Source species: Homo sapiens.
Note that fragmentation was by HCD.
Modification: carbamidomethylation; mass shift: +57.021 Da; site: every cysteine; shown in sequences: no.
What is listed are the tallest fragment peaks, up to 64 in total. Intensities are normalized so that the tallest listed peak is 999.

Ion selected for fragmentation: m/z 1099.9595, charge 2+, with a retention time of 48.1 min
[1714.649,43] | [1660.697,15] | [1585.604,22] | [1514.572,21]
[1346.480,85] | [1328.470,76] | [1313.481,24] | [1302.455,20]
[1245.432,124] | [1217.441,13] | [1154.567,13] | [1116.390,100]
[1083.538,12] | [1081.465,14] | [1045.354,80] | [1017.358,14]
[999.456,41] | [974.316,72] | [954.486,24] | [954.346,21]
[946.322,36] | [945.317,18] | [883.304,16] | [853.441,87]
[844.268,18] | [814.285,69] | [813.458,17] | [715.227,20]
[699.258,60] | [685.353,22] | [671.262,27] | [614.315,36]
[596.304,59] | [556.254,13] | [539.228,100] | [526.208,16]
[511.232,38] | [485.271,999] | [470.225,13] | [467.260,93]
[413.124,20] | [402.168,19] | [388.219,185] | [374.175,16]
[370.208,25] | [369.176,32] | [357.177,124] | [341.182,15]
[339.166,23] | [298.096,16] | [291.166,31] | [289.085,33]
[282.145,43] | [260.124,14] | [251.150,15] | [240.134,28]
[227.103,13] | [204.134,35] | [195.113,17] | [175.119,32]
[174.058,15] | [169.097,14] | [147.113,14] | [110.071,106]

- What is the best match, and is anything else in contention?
  [+42.0106]-MDLHCDCAAETPAAEPPSGK
Confidence: high

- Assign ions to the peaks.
  - imm. H, 110.071
- y1, 147.113
- internal-PA, 169.097
- b1, 174.058
- internal-PP, 195.113
- y2, 204.134
- internal-EP, 227.103
- internal-PAA, 240.134
- internal-LH, 251.150
- internal-PPS, 282.145
- b2, 289.085
- y3, 291.166
- internal-HC, 298.096
- internal-PPSG, 339.166
- internal-TPAA, 341.182
- internal-PAAE, 369.176
- y4-H2O, 370.208
- a3, 374.175
- y4, 388.219
- b3, 402.168
- internal-HCD, 413.124
- y5-H2O, 467.260
- y5, 485.271
- a4, 511.232
- internal-DLHC, 526.208
- b4, 539.228
- y6-H2O, 596.304
- y6, 614.315
- a5, 671.262
- y7, 685.353
- b5, 699.258
- b6, 814.285
- y9, 853.441
- a7, 946.322
- y10, 954.486
- b7, 974.316
- a8, 1017.358
- b8, 1045.354
- y11, 1083.538
- b9, 1116.390
- y12, 1154.567
- a10, 1217.441
- b10, 1245.432
- b11-H2O, 1328.470
- b11, 1346.480
- b13, 1514.572
- b14, 1585.604
- y16, 1660.697
- b15, 1714.649